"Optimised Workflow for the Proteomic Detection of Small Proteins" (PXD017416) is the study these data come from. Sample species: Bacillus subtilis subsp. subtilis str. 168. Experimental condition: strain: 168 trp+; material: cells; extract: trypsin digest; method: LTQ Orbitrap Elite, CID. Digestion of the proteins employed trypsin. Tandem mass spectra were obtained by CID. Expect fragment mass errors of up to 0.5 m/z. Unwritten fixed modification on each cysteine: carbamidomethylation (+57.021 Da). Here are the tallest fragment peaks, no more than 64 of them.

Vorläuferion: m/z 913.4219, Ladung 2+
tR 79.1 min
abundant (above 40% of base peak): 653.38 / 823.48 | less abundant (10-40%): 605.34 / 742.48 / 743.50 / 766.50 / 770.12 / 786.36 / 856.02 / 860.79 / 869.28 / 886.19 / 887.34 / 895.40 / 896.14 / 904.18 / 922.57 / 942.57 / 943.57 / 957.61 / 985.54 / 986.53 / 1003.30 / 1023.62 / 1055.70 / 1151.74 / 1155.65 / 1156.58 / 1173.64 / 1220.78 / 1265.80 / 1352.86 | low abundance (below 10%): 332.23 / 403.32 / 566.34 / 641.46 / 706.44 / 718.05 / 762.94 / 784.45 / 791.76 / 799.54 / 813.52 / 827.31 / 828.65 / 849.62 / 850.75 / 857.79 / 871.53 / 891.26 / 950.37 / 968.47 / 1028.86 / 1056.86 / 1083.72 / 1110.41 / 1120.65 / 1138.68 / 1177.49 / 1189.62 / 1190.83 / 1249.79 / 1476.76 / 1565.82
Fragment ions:
- y3, 332.23
- y4, 403.32
- y5, 566.34
- y6, 653.38
- y7, 766.50
- y14^2, 770.12
- b7-17, 786.36
- y8, 823.48
- b8-17, 887.34
- y9, 922.57
- b9-18, 985.54
- b9, 1003.30
- y10, 1023.62
- y11, 1151.74
- b11-18, 1155.65
- b11, 1173.64
- y12, 1265.80
- y13, 1352.86
- b14-18, 1476.76
- b15, 1565.82
Leading candidate: GDDWSNQTVGISYAANK - 0.99
Mods: none
Molecular formula: C78H116N22O29
Monoisotopic mass: 1824.8279 Da
Mass error: +0.8 ppm
Source protein: DegV domain-containing protein YitS (yitS, P70945)
Neutral mass: 1824.829 Da